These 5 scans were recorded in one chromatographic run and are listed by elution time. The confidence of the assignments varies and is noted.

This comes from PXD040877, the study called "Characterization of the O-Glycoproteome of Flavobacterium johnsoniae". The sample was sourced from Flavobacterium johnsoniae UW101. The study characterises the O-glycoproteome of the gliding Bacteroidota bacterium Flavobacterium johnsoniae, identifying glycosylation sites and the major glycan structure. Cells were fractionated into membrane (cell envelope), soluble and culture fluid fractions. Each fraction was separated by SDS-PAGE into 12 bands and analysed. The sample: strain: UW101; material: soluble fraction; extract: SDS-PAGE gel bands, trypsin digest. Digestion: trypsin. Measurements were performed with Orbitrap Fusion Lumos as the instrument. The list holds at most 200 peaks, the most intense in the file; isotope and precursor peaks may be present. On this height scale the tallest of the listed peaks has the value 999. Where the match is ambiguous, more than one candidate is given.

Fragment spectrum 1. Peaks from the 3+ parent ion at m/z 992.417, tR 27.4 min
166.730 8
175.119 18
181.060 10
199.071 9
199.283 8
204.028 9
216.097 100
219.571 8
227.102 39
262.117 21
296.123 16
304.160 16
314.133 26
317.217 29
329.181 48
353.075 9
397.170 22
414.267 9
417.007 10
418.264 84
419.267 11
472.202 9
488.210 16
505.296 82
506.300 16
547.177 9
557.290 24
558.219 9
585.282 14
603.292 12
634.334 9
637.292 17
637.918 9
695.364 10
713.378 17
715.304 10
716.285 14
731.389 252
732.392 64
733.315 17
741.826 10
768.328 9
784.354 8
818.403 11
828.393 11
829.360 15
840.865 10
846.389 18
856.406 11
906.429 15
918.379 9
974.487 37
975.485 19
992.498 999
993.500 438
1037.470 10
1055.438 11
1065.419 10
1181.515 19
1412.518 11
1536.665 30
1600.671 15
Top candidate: SQLISC[Carbamidomethyl]HNAYHGNTM[Oxidation]GSM[Oxidation]SVMGFEER
Estimated confidence: 0.80
Competing matches: SQLISC[Carbamidomethyl]HNAYHGNTM[Oxidation]GSMSVM[Oxidation]GFEER, probability 0.05; SQLISC[Carbamidomethyl]HNAYHGNTMGSM[Oxidation]SVM[Oxidation]GFEER, probability 0.05
Protein: Aminotransferase (Fjoh_2591, A5FGQ7)
Matched peaks for the first candidate: 175.12 (y1), 304.16 (y2), 637.29 (y5), 768.33 (y6), 216.10 (b2), 329.18 (b3), 741.83 (b13^2+), 1037.47 (y9-64), 1181.52 (y11-64), 1600.67 (y15-64), 199.07 (b2-17), 733.32 (b13-17^2+)

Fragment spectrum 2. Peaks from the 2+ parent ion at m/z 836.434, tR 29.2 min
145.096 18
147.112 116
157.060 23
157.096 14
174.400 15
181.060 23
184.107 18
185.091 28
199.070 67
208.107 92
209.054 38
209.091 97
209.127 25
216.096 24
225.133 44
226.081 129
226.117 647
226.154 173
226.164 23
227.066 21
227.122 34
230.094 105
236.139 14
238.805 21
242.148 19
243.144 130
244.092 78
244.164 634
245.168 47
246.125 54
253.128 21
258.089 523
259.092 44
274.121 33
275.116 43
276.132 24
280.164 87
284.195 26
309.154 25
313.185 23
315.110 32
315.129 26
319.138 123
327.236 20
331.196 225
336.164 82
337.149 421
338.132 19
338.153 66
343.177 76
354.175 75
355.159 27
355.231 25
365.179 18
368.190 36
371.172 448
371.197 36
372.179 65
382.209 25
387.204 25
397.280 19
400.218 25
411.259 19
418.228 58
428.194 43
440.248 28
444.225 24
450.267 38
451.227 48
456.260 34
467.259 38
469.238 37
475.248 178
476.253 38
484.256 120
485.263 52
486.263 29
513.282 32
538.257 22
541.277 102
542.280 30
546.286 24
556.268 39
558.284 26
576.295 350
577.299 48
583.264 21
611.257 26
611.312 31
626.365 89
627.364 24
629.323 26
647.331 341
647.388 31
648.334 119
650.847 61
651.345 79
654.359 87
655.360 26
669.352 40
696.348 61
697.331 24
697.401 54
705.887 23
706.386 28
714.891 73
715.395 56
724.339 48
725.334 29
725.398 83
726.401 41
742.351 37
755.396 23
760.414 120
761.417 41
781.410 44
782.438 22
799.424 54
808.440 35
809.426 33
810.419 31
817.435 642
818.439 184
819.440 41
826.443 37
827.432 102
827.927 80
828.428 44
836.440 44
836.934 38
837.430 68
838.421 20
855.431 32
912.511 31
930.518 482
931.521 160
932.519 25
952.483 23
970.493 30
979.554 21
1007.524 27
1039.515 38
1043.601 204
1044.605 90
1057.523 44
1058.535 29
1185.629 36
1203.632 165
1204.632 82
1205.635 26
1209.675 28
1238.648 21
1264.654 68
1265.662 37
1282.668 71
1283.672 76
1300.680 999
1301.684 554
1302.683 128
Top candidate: ENKPC[Carbamidomethyl]ILGLATGSSPK
Estimated confidence: 0.99
Theoretical neutral mass: 1670.8662 Da | Bond coverage: 14 of 15 | Protein: Glucosamine-6-phosphate deaminase (Fjoh_2381, A5FHB8)
Matched peaks: 147.11 (y1), 244.16 (y2), 331.20 (y3), 418.23 (y4), 475.25 (y5), 576.30 (y6), 647.33 (y7), 760.41 (y8), 817.44 (y9), 930.52 (y10), 1043.60 (y11), 1203.63 (y12), 1300.68 (y13), 650.85 (y13^2+), 714.89 (y14^2+), 244.09 (b2), 469.24 (b4), 742.35 (b6), 855.43 (b7), 226.15 (y2-18), 313.19 (y3-18), 400.22 (y4-18), 558.28 (y6-18), 629.32 (y7-18), 799.42 (y9-18), 912.51 (y10-18), 1185.63 (y12-18), 1282.67 (y13-18), 705.89 (y14-18^2+), 706.39 (y14-17^2+), 226.08 (b2-18), 227.07 (b2-17), 354.18 (b3-18), 355.16 (b3-17), 451.23 (b4-18), 611.26 (b5-18), 724.34 (b6-18), 1007.52 (b9-18), 216.10 (a2), 827.43 (p-18^2+), 836.44 (p^2+), 157.10 (int. SP-28), 185.09 (int. SP), 230.09 (int. PC[Carbamidomethyl]-28), 242.15 (int. GLA), 243.14 (int. NK), 246.13 (int. C[Carbamidomethyl]I-28), 258.09 (int. PC[Carbamidomethyl]), 274.12 (int. C[Carbamidomethyl]I), 284.20 (int. ILG), 355.23 (int. LGLA), 371.17 (int. PC[Carbamidomethyl]I), 387.20 (int. C[Carbamidomethyl]IL), 397.28 (int. ILGL), 444.23 (int. C[Carbamidomethyl]ILG), 484.26 (int. PC[Carbamidomethyl]IL), 541.28 (int. PC[Carbamidomethyl]ILG), 654.36 (int. PC[Carbamidomethyl]ILGL), 245.17 (y2 isotope), 259.09 (int. PC[Carbamidomethyl] isotope), 372.18 (int. PC[Carbamidomethyl]I isotope), 476.25 (y5 isotope), 485.26 (int. PC[Carbamidomethyl]IL isotope), 486.26 (int. PC[Carbamidomethyl]IL 2nd isotope), 542.28 (int. PC[Carbamidomethyl]ILG isotope), 577.30 (y6 isotope), 648.33 (y7 isotope), 651.35 (y13^2+ isotope), 655.36 (int. PC[Carbamidomethyl]ILGL isotope), 715.40 (y14^2+ isotope), 761.42 (y8 isotope), 818.44 (y9 isotope), 819.44 (y9 2nd isotope), 827.93 (p-18^2+ isotope), 828.43 (p-18^2+ 2nd isotope), 931.52 (y10 isotope), 932.52 (y10 2nd isotope), 1044.61 (y11 isotope), 1204.63 (y12 isotope), 1205.64 (y12 2nd isotope), 1283.67 (y13-18 isotope), 1301.68 (y13 isotope), 1302.68 (y13 2nd isotope)

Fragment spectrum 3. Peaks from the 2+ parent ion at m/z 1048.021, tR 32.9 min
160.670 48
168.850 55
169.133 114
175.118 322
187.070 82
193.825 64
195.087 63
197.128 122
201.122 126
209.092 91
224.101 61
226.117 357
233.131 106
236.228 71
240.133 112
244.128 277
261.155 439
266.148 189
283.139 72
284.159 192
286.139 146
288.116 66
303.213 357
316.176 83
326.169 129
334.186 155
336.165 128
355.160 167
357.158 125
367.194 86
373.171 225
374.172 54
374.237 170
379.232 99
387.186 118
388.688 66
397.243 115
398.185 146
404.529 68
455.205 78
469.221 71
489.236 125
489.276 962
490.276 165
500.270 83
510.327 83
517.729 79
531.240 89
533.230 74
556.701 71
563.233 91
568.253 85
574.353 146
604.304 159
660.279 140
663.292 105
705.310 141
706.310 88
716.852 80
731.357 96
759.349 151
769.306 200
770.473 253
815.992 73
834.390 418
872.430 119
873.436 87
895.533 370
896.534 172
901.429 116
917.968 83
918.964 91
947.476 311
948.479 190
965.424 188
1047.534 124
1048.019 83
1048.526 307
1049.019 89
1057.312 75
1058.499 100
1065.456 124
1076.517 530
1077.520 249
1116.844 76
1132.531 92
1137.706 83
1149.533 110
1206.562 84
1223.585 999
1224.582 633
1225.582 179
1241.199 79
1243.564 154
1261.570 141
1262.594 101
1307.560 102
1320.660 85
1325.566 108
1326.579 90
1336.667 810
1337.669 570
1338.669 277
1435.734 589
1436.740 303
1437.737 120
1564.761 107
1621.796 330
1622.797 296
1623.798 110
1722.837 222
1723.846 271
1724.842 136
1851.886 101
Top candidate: M[Oxidation]IHGPGC[Carbamidomethyl]PVC[Carbamidomethyl]VTPVSLINK
Estimated confidence: 0.99
Theoretical neutral mass: 2094.0424 Da | Bond coverage: 9 of 18 | Protein: Hydrogenase expression/formation protein HypD (Fjoh_3912, A5FCZ4)
Matched peaks: 261.16 (y2), 374.24 (y3), 574.35 (y5), 770.47 (y7), 398.19 (b3), 455.21 (b4), 769.31 (b7), 965.42 (b9), 563.23 (b10^2+), 1325.57 (b12), 663.29 (b12^2+), 244.13 (y2-17), 197.13 (b2-64), 334.19 (b3-64), 705.31 (b7-64), 901.43 (b9-64), 1261.57 (b12-64), 1307.56 (b12-18), 233.13 (a2), 1048.02 (p^2+), 706.31 (b7-64 isotope), 1326.58 (b12 isotope)
Probably mixed in: DKETGEVLFEITEDGEKR (2+, m/z 1048.01): 175.12 (y1), 303.21 (y2), 373.17 (b3), 489.28 (y4), 531.24 (b5), 604.30 (y5), 660.28 (b6), 759.35 (b7), 834.39 (y7), 872.43 (b8), 947.48 (y8), 1076.52 (y9), 1223.59 (y10), 1336.67 (y11), 1435.73 (y12), 1621.80 (y14), 1722.84 (y15), 1851.89 (y16)

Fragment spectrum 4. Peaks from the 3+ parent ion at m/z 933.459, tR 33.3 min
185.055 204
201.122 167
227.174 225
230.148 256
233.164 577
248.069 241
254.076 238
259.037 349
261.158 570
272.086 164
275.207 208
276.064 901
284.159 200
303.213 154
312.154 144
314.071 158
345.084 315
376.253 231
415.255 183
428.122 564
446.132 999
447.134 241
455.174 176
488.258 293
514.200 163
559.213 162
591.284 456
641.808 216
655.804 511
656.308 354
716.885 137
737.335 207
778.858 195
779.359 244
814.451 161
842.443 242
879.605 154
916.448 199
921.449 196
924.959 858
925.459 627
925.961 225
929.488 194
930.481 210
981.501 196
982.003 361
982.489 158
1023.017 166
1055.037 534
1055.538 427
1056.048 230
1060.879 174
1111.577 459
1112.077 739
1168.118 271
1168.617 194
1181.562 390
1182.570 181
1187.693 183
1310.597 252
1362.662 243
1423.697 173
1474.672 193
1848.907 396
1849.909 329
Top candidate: DC[Carbamidomethyl]STILFIPYARPSGISHDEYTKK
Estimated confidence: 0.90
Theoretical neutral mass: 2797.3745 Da | Bond coverage: 8 of 23 | Protein: dipeptidase E (Fjoh_1768, A5FJ18)
Matched peaks: 275.21 (y2), 376.25 (y3), 1848.91 (y16), 924.96 (y16^2+), 981.50 (y17^2+), 1055.04 (y18^2+), 1111.58 (y19^2+), 1168.12 (y20^2+), 276.06 (b2), 261.16 (y4-18^2+), 916.45 (y16-17^2+), 345.08 (b3-18), 446.13 (b4-18), 559.21 (b5-18), 248.07 (a2), 415.26 (int. STIL), 488.26 (int. PYAR), 447.13 (b4-18 isotope), 925.46 (y16^2+ isotope), 925.96 (y16^2+ 2nd isotope), 982.00 (y17^2+ isotope), 1055.54 (y18^2+ isotope), 1056.05 (y18^2+ 2nd isotope), 1112.08 (y19^2+ isotope), 1168.62 (y20^2+ isotope), 1849.91 (y16 isotope)

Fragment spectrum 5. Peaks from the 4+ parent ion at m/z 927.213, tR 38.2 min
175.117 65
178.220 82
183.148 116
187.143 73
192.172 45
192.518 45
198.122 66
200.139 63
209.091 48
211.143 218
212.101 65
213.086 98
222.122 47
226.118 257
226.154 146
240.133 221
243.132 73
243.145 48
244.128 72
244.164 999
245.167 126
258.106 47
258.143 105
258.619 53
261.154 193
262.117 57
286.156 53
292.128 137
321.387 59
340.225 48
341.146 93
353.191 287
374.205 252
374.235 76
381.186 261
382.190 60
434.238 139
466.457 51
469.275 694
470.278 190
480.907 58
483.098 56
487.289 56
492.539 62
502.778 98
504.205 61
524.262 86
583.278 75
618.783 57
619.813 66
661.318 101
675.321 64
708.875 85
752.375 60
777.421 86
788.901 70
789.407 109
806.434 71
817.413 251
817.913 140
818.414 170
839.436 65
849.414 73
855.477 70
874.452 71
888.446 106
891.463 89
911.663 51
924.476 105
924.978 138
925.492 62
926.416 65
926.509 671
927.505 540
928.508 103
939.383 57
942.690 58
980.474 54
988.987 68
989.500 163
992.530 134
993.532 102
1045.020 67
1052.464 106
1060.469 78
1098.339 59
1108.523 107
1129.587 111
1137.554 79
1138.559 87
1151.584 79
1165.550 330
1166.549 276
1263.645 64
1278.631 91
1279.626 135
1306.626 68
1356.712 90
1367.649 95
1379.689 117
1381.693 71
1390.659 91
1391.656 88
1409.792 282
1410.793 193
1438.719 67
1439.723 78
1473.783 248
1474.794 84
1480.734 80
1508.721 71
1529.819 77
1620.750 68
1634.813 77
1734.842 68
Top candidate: EKPLYIGFFNTGAYQETIGGYGGLHHC[Carbamidomethyl]LIPQPK
Estimated confidence: 0.90
Theoretical neutral mass: 3704.8450 Da | Bond coverage: 12 of 32 | Protein: Orn/DAP/Arg decarboxylase 2 (Fjoh_2811, A5FG36)
Matched peaks: 244.16 (y2), 469.28 (y4), 855.48 (y7), 992.53 (y8), 1129.59 (y9), 1356.71 (y12), 788.90 (y14^2+), 817.41 (y15^2+), 924.48 (y17^2+), 258.14 (b2), 1438.72 (b13), 980.47 (b17^2+), 226.15 (y2-18), 240.13 (b2-18), 292.13 (int. GAY), 374.21 (int. PLY), 487.29 (int. PLYI), 524.26 (int. HC[Carbamidomethyl]LI), 245.17 (y2 isotope), 470.28 (y4 isotope), 789.41 (y14^2+ isotope), 817.91 (y15^2+ isotope), 818.41 (y15^2+ 2nd isotope), 924.98 (y17^2+ isotope), 993.53 (y8 isotope), 1439.72 (b13 isotope)